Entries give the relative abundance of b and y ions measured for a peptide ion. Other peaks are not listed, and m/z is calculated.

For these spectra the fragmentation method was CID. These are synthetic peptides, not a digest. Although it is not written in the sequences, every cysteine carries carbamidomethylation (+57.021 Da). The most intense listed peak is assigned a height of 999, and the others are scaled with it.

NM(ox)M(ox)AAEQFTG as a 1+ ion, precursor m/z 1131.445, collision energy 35
955.365[999] = b8; 1056.412[579] = b9; 808.296[450] = b7; 680.238[320] = b6
870.366[130] = y8; 551.195[120] = b5; 480.158[90] = b4; 1017.402[90] = y9
652.294[70] = y6; 581.257[30] = y5; 723.331[30] = y7; 409.121[20] = b3
452.214[10] = y4

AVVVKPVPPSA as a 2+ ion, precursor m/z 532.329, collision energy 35
693.466[999] = b7; 371.193[911] = y4; 447.276[421] = y9++; 893.545[350] = y9
487.805[333] = b10++; 794.477[315] = y8; 695.409[298] = y7; 567.314[263] = y6
369.250[245] = b4; 270.181[228] = b3; 496.811[193] = y10++; 395.763[175] = b8++
444.289[158] = b9++; 497.345[140] = b5; 790.519[105] = b8; 470.261[88] = y5
171.113[70] = b2; 274.140[70] = y3; 348.208[35] = y7++

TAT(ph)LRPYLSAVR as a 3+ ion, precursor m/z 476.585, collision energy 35
628.332[999] = y10++; 432.257[569] = y4; 537.825[500] = y9++; 467.190[430] = b4
403.232[410] = y7++; 312.149[370] = b5++; 805.457[260] = y7; 173.092[230] = b2
663.850[210] = y11++; 498.749[180] = b8++; 442.207[150] = b7++; 623.291[150] = b5
545.341[120] = y5; 345.224[100] = y3; 354.106[100] = b3; 354.706[90] = y6++
216.632[60] = y4++; 481.283[60] = y8++; 175.119[40] = y1; 274.187[40] = y2
542.265[40] = b9++; 708.404[40] = y6; 273.174[30] = y5++; 577.784[30] = b10++
883.407[30] = b7; 360.676[10] = b6++; 627.318[10] = b11++; 996.491[10] = b8

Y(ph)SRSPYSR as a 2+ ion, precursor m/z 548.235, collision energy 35
522.267[999] = y4; 609.299[769] = y5; 834.318[430] = b6; 487.170[420] = b3
383.204[270] = y6++; 574.202[240] = b4; 417.663[220] = b6++; 426.720[180] = y7++
262.151[170] = y2; 175.119[150] = y1; 425.214[110] = y3; 921.350[100] = b7
331.069[80] = b2; 671.255[50] = b5; 852.432[50] = y7; 461.179[30] = b7++
261.637[20] = y4++; 336.131[20] = b5++

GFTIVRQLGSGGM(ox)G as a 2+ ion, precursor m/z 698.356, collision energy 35
915.541[999] = b8; 481.171[500] = y6; 660.840[490] = b13++; 972.562[340] = b9
1059.595[260] = b10; 878.415[230] = y9; 424.150[180] = y5; 674.398[150] = b6
977.483[150] = y10; 802.457[140] = b7; 594.255[120] = y7; 722.314[90] = y8
1116.616[90] = b11; 337.118[80] = y4; 587.322[80] = b12++; 596.311[80] = y12++
1173.637[80] = b12; 518.297[50] = b5; 280.096[40] = y3; 1090.567[40] = y11
223.075[30] = y2; 306.145[30] = b3; 419.229[30] = b4; 439.711[30] = y9++
545.787[30] = y11++; 558.812[20] = b11++; 669.845[20] = y13++

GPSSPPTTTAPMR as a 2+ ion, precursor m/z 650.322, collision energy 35
486.253[999] = y9++; 971.498[340] = y9; 874.445[130] = y8; 403.212[100] = y3
529.769[80] = y10++; 437.726[70] = y8++; 575.297[70] = y5; 474.249[60] = y4
621.811[60] = y12++; 897.431[60] = b10; 1058.530[60] = y10; 523.251[50] = b6
329.146[40] = b4; 676.345[40] = y6; 426.198[30] = b5; 624.299[30] = b7
725.346[30] = b8; 1145.562[30] = y11; 242.114[20] = b3; 573.285[20] = y11++
777.392[20] = y7; 826.394[20] = b9; 1125.525[20] = b12; 338.676[10] = y6++

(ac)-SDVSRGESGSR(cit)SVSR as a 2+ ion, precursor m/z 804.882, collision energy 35
682.847[999] = y13++; 674.310[440] = b13++; 773.342[430] = b7; 448.251[330] = y4
836.422[150] = y8; 740.361[100] = y14++; 587.278[90] = b5; 1022.486[80] = y10
1004.428[70] = b10; 633.313[60] = y12++; 1161.513[60] = b11; 749.390[50] = y7
431.177[40] = b4; 1434.646[40] = b14; 361.219[30] = y3; 581.260[30] = b11++
1347.614[30] = b13; 344.145[20] = b3; 483.236[20] = y9++; 589.797[20] = y11++
624.776[20] = b12++; 860.374[20] = b8; 917.396[20] = b9; 1248.545[20] = b12
502.718[10] = b10++; 605.337[10] = y5; 644.300[10] = b6; 692.369[10] = y6
965.465[10] = y9

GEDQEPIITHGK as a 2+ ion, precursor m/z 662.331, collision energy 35
765.462[999] = y7; 569.299[300] = y10++; 442.241[290] = y4; 559.199[200] = b5
894.504[180] = y8; 882.420[160] = b8; 555.325[150] = y5; 511.785[80] = y9++
560.767[80] = b10++; 1120.527[70] = b10; 341.193[60] = y3; 769.336[60] = b7
983.468[50] = b9; 302.098[40] = b3; 430.157[30] = b4; 1137.590[30] = y10
204.134[20] = y2; 447.756[20] = y8++; 633.820[20] = y11++; 1022.563[20] = y9
383.235[10] = y7++; 1177.548[10] = b11

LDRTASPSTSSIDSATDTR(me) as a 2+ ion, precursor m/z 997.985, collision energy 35
1705.787[999] = b17; 1331.644[679] = b13; 883.929[589] = y17++; 664.326[390] = y6
979.469[220] = y9; 290.182[210] = y2; 1351.634[60] = y13; 1103.533[50] = b11
903.921[40] = b18++; 1066.501[40] = y10; 1216.617[40] = b12; 1509.703[40] = y15
929.469[30] = b9; 1610.750[30] = y16; 1806.835[30] = b18; 745.360[20] = b15++
779.353[20] = y7; 828.421[20] = b8; 853.397[20] = b17++; 892.437[20] = y8
1167.549[20] = y11; 1418.676[20] = b14; 1438.666[20] = y14; 385.219[10] = b3
644.336[10] = b6; 666.326[10] = b13++; 709.842[10] = b14++; 741.389[10] = b7
795.884[10] = b16++; 941.443[10] = y18++; 1254.581[10] = y12; 1489.713[10] = b15

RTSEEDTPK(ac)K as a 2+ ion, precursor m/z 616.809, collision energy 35
718.300[999] = b6; 515.319[639] = y4; 819.348[370] = b7; 414.271[300] = y3
1086.506[230] = b9; 317.218[110] = y2; 474.231[80] = b4; 603.273[80] = b5
759.388[50] = y6; 630.346[30] = y5; 916.401[30] = b8; 1076.511[30] = y9
543.757[20] = b9++; 538.759[10] = y9++

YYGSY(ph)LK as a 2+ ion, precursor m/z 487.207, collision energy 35
647.280[999] = y5; 327.134[260] = b2; 810.343[80] = y6; 590.259[30] = y4
384.155[20] = b3; 503.227[20] = y3; 405.675[10] = y6++

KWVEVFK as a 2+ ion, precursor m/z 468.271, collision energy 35
807.440[999] = y6; 621.361[320] = y5; 789.429[110] = b6; 393.250[90] = y3
294.181[60] = y2; 522.292[50] = y4; 642.361[50] = b5; 543.293[40] = b4
147.113[30] = y1; 315.182[20] = b2; 414.250[20] = b3

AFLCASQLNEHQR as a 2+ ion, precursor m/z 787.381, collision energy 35
778.355[999] = b7; 678.328[719] = y11++; 621.786[549] = y10++; 1011.497[519] = y8
683.322[440] = y5; 1082.534[300] = y9; 440.236[280] = y3; 796.406[280] = y6
751.862[220] = y12++; 569.279[200] = y4; 1242.564[200] = y10; 924.465[180] = y7
1271.584[170] = b11; 303.178[160] = y2; 891.439[100] = b8; 541.771[90] = y9++
563.265[80] = b5; 1134.525[80] = b10; 1399.642[70] = b12; 332.197[60] = b3
398.707[60] = y6++; 1005.482[60] = b9; 492.228[50] = b4; 1355.648[50] = y11
650.297[40] = b6; 506.252[20] = y8++; 636.296[20] = b11++; 700.325[20] = b12++
462.736[10] = y7++

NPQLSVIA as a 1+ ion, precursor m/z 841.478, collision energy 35
752.430[999] = b7; 639.346[409] = b6; 453.246[170] = b4; 540.278[79] = b5
340.162[68] = b3; 727.435[57] = y7; 630.382[45] = y6